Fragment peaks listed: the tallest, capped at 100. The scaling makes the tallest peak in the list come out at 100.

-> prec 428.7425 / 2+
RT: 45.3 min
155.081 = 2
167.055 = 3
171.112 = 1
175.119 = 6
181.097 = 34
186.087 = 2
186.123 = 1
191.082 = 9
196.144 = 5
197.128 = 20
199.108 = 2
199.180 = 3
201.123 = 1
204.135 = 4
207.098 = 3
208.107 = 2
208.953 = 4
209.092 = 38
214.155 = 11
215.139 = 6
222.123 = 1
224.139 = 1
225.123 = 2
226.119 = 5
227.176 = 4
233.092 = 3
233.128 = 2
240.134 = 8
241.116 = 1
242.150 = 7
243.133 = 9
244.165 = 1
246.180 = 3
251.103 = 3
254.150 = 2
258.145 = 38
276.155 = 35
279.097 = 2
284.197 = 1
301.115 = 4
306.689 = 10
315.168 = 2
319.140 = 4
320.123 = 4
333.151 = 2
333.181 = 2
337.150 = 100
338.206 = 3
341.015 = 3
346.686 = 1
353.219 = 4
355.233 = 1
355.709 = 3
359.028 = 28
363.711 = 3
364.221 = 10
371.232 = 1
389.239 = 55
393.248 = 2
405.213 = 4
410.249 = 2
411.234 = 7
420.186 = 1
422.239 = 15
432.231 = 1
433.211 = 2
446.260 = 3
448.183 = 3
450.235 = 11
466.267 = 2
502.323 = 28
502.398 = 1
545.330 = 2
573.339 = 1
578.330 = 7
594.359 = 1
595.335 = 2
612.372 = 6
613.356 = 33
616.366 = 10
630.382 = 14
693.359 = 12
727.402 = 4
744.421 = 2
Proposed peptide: EPQILEK
Match probability: 98%
Mods: none; Elemental formula: C38H65N9O13; Calculated monoisotopic mass: 855.4702 Da; Explained intensity: 61%; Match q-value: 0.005; Protein: Isoleucine--tRNA ligase (ileS, O66651); Position in protein: 29-35; Species: Aquifex aeolicus; Residues whose order the peaks leave open: E6-K7
Annotated peaks: y2 +EK = 276.155, y3 +L = 389.239, y4 +I = 502.323, y5 +Q = 630.382, y6²⁺ +P = 364.221, y2-H2O = 258.145, y3-H2O = 371.232, y5-H2O = 612.372, y5-NH3 = 613.356, y5-H2O²⁺ = 306.689, y6-NH3²⁺ = 355.709, b2-H2O = 209.092, b3-H2O = 337.150, b4-H2O = 450.235, a2 = 199.108, int IL-CO = 199.180, int QI-CO = 214.155, int LE-CO = 215.139, int LE-H2O = 225.123, int PQ = 226.119, int IL = 227.176, int QI = 242.150, int LE = 243.133, int QIL = 355.233

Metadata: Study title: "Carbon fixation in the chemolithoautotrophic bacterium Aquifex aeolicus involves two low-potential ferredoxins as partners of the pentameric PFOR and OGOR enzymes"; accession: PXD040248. Organism: Aquifex aeolicus. Sample details: strain: VF5; material: cells; medium: SME mineral medium with thiosulfate under H2/CO2; time: late exponential phase; extract: total protein extract (5% SDS), S-Trap digestion. Proteins were proteolysed with trypsin. MS2 spectra: HCD, acquired on Q Exactive.